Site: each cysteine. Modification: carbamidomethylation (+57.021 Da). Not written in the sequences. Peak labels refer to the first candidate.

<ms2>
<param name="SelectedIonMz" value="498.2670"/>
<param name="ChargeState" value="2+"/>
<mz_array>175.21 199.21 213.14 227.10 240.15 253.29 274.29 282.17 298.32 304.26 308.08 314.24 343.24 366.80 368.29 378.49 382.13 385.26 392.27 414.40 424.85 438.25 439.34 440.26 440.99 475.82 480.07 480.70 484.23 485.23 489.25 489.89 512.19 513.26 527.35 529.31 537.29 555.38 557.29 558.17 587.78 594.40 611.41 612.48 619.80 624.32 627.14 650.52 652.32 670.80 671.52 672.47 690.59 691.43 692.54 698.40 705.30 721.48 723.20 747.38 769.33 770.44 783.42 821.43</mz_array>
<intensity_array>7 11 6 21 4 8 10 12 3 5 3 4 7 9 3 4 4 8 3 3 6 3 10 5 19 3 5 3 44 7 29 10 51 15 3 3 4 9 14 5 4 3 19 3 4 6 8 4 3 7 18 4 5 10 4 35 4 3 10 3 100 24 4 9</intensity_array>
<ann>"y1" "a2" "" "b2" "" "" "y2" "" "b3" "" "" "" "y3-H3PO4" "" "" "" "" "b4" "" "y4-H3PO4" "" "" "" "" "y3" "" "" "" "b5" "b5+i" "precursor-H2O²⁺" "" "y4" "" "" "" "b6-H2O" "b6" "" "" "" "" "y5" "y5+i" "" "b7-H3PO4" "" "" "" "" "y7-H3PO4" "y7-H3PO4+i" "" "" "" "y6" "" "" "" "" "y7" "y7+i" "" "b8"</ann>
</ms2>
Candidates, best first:
1. LLASVAS(+79.97)VR (very high)
Modified residues: phosphorylation on S7; Chemical formula: C40H75N12O15P; Error: -1.8 ppm; Intensity explained: 67%; Cleavages seen: 7 of 8; Order taken from the database: none

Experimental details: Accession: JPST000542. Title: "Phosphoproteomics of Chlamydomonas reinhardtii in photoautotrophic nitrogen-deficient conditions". Conditions of this sample: organism: Chlamydomonas reinhardtii; material: cells; medium: photoautotrophic, nitrogen-deficient, air with 5% CO2. Cleavage enzyme: trypsin. Mass spectrometer used: LTQ Orbitrap. The fragment scans are low resolution (about ±0.5 m/z).